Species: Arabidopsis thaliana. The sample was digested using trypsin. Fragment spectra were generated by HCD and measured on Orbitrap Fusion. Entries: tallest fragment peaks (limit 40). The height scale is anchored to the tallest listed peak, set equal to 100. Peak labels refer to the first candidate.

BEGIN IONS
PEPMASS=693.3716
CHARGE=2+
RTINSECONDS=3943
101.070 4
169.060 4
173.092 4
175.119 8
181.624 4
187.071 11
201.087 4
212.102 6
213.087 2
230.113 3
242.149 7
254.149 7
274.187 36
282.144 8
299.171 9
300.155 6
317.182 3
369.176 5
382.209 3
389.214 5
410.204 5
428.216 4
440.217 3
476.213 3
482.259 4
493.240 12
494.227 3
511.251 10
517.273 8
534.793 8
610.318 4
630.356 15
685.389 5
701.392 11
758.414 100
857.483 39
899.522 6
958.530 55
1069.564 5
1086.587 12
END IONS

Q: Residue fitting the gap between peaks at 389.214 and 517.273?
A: Between the peaks lies a gap of 128.059, matching glutamine (Q), for which the residue mass is 128.059.

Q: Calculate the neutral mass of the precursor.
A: The expression (m/z − 1.00728) × 2 evaluates to 1384.729 Da.

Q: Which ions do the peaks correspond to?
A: imm Q = 101.070, b2-H2O+ = 169.060, y1+ = 175.119, b2+ = 187.071, internal-QT-H2O = 212.102, internal-QT = 230.113, internal-LQ = 242.149, y2+ = 274.187, b3-H2O+ = 282.144, internal-GLQ = 299.171, b3+ = 300.155, y3+ = 389.214, b4-H2O+ = 410.204, b4+ = 428.216, b5-H2O+ = 511.251, y4+ = 517.273, y10-H2O++ = 534.793, b6-H2O+ = 610.318, y5+ = 630.356, y6+ = 701.392, y7+ = 758.414, y8+ = 857.483, y9+ = 958.530, y10-NH3+ = 1069.564, y10+ = 1086.587

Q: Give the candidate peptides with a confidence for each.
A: EGLQTVGALQDVR [99%]

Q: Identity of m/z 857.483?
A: For m/z 857.483, the assignment is y8+: the last 8 residues (VGALQDVR), charge 1+.

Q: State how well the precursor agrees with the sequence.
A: The theoretical m/z is 693.3728, which gives an error of -1.7 ppm.

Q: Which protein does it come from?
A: Exocyst complex component SEC8 (SEC8, Q93YU5), residues 174 to 186 (not unique: other genes encoding it, 3).

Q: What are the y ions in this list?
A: y1, y2, y3, y4, y5, y6, y7, y8, y9 and y10.